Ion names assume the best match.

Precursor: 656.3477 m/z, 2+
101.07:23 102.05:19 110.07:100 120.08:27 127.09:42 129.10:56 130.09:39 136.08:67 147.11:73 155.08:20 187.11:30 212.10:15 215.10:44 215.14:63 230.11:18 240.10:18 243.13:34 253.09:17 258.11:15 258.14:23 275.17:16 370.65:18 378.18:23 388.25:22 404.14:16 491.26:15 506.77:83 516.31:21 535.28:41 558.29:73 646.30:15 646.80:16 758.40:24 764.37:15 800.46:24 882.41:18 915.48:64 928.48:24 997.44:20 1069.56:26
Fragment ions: 101.07 [Q immonium], 102.05 [E immonium], 127.09 [int GP-CO], 129.10 [y1-H2O], 130.09 [y1-NH3], 147.11 [y1], 155.08 [int GP], 215.14 [a2], 243.13 [b2], 258.14 [y2-NH3], 275.17 [y2], 388.25 [y3], 506.77 [y9 2+], 516.31 [y4], 535.28 [y10 2+], 800.46 [y7], 915.48 [y8], 1069.56 [y10]
Ranking:
- LEGPDGNIQLQK 99%
Modified residues: none | Calculated mass: 1310.6830 Da | Intensity explained: 52% | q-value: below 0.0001 | Protein match: AHNAK nucleoprotein (AHNAK, A0A671VWS5) | Protein positions: 657-668 | Measured neutral mass: 1310.681 Da | Stretches of unproven order: L1-E2, G6-I8

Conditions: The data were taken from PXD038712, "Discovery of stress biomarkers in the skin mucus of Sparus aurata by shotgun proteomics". Taxon: Sparus aurata. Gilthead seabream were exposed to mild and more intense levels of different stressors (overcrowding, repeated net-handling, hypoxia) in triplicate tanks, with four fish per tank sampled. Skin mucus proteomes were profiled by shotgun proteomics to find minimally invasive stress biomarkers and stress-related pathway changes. Recorded for this sample: material: skin mucus; treatment: hypoxia. The digest was prepared with trypsin. Tandem mass spectra were obtained on Q Exactive.